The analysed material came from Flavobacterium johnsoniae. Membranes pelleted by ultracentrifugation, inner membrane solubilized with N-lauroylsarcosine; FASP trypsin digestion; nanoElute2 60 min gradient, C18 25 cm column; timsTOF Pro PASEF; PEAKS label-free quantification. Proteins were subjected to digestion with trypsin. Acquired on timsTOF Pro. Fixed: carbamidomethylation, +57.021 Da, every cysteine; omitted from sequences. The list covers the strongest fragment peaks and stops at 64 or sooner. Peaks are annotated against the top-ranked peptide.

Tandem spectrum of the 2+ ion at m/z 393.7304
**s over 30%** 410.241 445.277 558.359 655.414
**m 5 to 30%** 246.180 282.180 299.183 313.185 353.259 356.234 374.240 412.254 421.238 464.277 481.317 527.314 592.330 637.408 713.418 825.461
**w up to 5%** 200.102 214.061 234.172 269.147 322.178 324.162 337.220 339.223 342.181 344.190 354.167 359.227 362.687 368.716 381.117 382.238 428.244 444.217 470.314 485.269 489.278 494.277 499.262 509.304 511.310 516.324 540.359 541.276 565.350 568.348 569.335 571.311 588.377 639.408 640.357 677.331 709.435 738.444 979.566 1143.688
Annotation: 246.180 y2+ +VK | 374.240 y3+ +Q | 445.277 y4+ +A | 558.359 y5+ +L | 655.414 y6+ +P | 342.181 b3+ +MPL | 541.276 b5+ +AQ | 640.357 b6+ +V | 428.244 y4-NH3+ | 200.102 int(AQ) | 282.180 int(PLA) | 313.185 int(LAQ) | 410.241 int(PLAQ) | 412.254 int(LAQV) | 509.304 int(PLAQV)
Proposed sequence: MPLAQVK
Confidence: 99%
Elemental formula: C35H63N9O9S | Error: -0.9 ppm | Intensity explained: 68% | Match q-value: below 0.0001 | Source protein: Trigger factor (SAMN05444388_101211, A0A1M5G1I2) | Protein positions: 36-42 | Protein's organism: Flavobacterium johnsoniae | Neutral mass: 785.446 Da | Residues whose order the peaks leave open: none